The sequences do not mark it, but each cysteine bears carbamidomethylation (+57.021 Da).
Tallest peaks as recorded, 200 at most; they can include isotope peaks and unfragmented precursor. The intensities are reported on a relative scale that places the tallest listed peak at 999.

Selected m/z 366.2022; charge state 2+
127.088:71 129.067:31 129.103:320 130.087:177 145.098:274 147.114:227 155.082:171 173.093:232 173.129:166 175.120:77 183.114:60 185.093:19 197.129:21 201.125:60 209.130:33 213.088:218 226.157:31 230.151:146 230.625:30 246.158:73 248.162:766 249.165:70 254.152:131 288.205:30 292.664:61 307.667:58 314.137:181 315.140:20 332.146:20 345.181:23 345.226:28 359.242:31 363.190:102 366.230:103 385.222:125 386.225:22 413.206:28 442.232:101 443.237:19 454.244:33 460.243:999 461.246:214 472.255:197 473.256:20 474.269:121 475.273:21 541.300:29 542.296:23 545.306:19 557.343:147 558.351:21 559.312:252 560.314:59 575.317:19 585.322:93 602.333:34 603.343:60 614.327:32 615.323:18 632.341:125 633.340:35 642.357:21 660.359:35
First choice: ATVPDTK (firm, 99%)
Elemental formula: C31H54N8O12 | Calculated monoisotopic mass: 730.3861 Da | Precursor neutral mass: 730.390 Da | Specificity: one end was not made by the enzyme | Order taken from the database: none
What each peak is:
460.243	y4
248.162	y2
129.103	y1-H2O
145.098	a2
559.312	y5
173.093	b2
147.114	y1
213.088	int PD
461.246	y4 iso1
314.137	int PDT
130.087	y1-NH3
155.082	b2-H2O
173.129	int TV-CO
230.151	y2-H2O
254.152	b3-H2O
363.190	y3
442.232	y4-H2O
249.165	y2 iso1
201.125	int TV
183.114	int TV-H2O
560.314	y5 iso1
660.359	y6
230.625	y4(2+)
541.300	y5-H2O
413.206	int TVPD
345.181	y3-H2O
197.129	int VP
315.140	int PDT iso1
443.237	y4-H2O iso1
185.093	int PD-CO

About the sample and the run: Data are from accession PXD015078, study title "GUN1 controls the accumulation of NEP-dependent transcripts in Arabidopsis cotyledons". Taxon: Arabidopsis thaliana. Experimental condition: strain: Col-0; genotype: wild type; material: seedlings (cotyledons); treatment: lincomycin; time: 6 days after sowing; extract: soluble protein fraction. The proteins had been digested by trypsin. Tandem mass spectra were obtained on Q Exactive.